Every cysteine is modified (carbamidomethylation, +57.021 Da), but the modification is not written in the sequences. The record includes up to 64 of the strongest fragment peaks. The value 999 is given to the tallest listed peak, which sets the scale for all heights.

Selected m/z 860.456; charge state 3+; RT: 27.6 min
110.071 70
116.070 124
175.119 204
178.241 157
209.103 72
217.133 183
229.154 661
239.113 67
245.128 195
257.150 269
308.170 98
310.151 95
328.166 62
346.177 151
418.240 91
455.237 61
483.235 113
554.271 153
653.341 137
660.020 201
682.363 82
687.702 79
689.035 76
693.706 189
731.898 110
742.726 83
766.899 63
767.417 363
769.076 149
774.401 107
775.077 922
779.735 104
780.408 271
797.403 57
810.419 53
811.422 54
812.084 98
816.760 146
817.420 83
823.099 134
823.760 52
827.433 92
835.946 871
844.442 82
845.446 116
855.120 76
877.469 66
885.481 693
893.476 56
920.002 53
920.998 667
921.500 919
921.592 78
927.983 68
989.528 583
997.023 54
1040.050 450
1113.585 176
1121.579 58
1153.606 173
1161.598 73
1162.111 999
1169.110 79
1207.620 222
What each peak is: 175.119 is y1, 418.240 is y4, 845.446 is y8, 1207.620 is y11, 682.363 is y12++, 731.898 is y13++, 767.417 is y14++, 835.946 is y15++, 885.481 is y16++, 920.998 is y17++, 989.528 is y18++, 1040.050 is y19++, 1113.585 is y20++, 742.726 is y20+++, 1162.111 is y21++, 775.077 is y21+++, 257.150 is b2, 810.419 is b7, 827.433 is y8-H2O, 1153.606 is y21-NH3++, 229.154 is a2, 209.103 is int. HA, 217.133 is int. PF-CO, 239.113 is int. TH, 245.128 is int. PF, 308.170 is int. HAV, 310.151 is int. THA, 328.166 is int. PFT-H2O, 346.177 is int. PFT, 483.235 is int. PFTH, 554.271 is int. PFTHA, 653.341 is int. PFTHAV, 110.071 is immonium H, 811.422 is b7 isotope, 921.500 is y17++ isotope
Possible peptides:
1. IE[Methyl]PFTHAVHAVRPHQGQIETAAR (confidence 90%)
Modified residues: methylation on E2 | Molecular formula: C114H179N37O32 | Intensity explained: 78% | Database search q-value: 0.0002 | Measured neutral mass: 2578.346 Da | Order not shown by the fragments: I1-E2, P13-Q15, G16-E19, T20-A22

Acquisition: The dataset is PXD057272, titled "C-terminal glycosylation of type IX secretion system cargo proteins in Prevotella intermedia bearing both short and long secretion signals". The biological material was derived from Prevotella intermedia ATCC 25611 = DSM 20706. Experimental condition: strain: ATCC 25611; medium: brain-heart infusion and tryptic soy broth with hemin, vitamin K and cysteine; time: 24 h growth. Enzymatic digestion was performed using trypsin. Spectra from Orbitrap Fusion Lumos.